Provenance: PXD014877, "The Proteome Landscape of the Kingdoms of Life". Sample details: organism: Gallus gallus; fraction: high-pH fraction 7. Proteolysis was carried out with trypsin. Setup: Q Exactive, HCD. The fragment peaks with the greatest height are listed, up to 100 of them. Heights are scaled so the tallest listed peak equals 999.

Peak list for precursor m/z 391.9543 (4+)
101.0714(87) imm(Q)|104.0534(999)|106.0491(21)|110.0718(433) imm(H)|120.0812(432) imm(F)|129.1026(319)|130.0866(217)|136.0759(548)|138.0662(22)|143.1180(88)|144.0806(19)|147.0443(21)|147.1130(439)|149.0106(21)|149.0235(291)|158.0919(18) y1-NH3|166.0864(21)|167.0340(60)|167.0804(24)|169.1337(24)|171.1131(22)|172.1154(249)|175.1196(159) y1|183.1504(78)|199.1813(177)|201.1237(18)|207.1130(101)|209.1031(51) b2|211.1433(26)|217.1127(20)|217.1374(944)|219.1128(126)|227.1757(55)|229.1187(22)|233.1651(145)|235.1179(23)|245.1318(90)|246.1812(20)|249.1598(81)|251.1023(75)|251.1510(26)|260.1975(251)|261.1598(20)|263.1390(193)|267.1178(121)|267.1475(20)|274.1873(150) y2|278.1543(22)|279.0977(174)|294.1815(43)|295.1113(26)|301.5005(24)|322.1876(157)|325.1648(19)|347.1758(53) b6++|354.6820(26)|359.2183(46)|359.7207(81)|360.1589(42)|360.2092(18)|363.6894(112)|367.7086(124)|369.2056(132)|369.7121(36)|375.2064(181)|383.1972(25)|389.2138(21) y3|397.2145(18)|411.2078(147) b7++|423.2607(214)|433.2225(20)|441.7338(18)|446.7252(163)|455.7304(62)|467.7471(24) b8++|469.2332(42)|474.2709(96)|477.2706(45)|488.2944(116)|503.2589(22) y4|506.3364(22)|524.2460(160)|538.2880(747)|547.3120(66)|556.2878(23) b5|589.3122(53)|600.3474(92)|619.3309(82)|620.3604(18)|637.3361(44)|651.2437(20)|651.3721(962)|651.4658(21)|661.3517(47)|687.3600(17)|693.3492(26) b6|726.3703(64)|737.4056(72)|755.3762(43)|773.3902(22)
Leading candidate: HAFSLHQLQNDVR - fairly confident
Share of listed intensity explained: 13%
Cleavages seen: 9 of 12
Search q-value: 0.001
Source protein: Ubiquitin carboxyl-terminal hydrolase (USP5, A0A8V0ZUX9)
Location: 178-190
Precursor neutral mass: 1563.788 Da
Order not fixed by the main ion series: H1-A2, F3-L5